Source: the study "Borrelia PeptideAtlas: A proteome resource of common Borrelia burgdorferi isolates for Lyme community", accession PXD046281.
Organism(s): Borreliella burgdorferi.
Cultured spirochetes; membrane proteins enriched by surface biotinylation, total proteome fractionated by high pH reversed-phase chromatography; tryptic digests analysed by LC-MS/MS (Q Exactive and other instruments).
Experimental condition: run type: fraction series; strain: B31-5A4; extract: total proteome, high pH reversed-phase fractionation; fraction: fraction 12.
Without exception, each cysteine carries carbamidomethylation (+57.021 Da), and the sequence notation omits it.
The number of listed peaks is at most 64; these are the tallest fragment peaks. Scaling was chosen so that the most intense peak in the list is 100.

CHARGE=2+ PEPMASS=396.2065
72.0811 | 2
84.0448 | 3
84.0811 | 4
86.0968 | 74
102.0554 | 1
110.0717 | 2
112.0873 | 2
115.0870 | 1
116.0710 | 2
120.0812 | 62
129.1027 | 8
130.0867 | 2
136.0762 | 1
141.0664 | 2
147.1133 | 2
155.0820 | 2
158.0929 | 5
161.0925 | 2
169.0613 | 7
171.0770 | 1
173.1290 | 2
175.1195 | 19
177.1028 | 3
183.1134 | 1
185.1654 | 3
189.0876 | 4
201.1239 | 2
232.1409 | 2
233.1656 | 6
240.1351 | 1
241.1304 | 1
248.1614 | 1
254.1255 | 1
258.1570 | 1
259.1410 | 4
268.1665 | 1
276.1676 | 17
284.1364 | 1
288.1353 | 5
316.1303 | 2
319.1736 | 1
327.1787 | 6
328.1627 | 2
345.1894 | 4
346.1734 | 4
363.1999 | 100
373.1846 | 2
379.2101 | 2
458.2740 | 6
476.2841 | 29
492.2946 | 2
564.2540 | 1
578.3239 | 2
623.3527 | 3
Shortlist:
1) (pyro)-EGFLSTR | very strong
Molecular formula: C35H54N10O11
Monoisotopic mass: 790.3974 Da
Peak annotations: 84.0448 is a1, 86.0968 is L/I immonium, 102.0554 is E immonium, 112.0873 is R-NH3 immonium, 120.0812 is F immonium, 141.0664 is a2, 158.0929 is y1-NH3, 161.0925 is int ST-CO, 169.0613 is b2, 171.0770 is int ST-H2O, 173.1290 is int LS-CO, 175.1195 is y1, 183.1134 is int LS-H2O, 189.0876 is int ST, 201.1239 is int LS, 258.1570 is y2-H2O, 259.1410 is y2-NH3, 276.1676 is y2, 288.1353 is a3, 316.1303 is b3, 345.1894 is y3-H2O, 346.1734 is y3-NH3, 363.1999 is y3, 458.2740 is y4-H2O, 476.2841 is y4, 623.3527 is y5